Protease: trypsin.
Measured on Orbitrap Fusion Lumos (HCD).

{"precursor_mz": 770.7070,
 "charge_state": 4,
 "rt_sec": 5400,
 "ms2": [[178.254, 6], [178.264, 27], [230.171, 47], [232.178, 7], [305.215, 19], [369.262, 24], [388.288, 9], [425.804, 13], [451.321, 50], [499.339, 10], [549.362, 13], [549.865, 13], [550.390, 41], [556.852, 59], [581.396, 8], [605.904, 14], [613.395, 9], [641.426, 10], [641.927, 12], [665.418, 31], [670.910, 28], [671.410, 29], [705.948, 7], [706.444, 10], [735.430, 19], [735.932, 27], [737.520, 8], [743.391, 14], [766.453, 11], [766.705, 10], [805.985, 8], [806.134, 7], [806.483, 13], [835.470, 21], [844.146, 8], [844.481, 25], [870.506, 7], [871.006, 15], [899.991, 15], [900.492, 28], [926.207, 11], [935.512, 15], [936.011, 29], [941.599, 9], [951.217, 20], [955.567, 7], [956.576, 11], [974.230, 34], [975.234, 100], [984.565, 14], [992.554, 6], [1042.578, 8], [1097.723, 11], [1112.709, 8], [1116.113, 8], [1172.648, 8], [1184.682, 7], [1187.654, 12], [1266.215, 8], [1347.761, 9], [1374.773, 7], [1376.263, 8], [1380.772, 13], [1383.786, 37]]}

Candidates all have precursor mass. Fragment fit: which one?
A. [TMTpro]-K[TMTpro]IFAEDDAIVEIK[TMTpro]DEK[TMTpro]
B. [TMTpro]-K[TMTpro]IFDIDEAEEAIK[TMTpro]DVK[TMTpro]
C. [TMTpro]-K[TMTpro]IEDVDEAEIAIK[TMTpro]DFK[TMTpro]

B fits best.

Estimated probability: 99%
Annotated peaks: 556.85: b4++, 451.32: y1, 550.39: y2, 665.42: y3, 936.01: b11++ 13C, 671.41: b6++ 13C, 670.91: b6++, 900.49: b10++ 13C, 735.93: b7++ 13C, 369.26: b1++, 835.47: b9++, 305.22: intact tag, 735.43: b7++, 899.99: b10++, 871.01: y10++ 13C, 935.51: b11++, 984.57: y12++, 605.90: y5++, 549.87: y4++ 13C, 549.36: y4++, 425.80: b2++, 806.48: y9++ 13C, 641.93: y6++ 13C, 1097.72: y4, 766.45: precursor-NH3++++, 641.43: y6++, 499.34: b3++, 706.44: y7++ 13C, 766.71: precursor-NH3++++ 13C, 613.40: b5++, 844.15: b14+++, 1112.71: b4, 805.99: y9++, 737.52: b1, 870.51: y10++, 705.95: y7++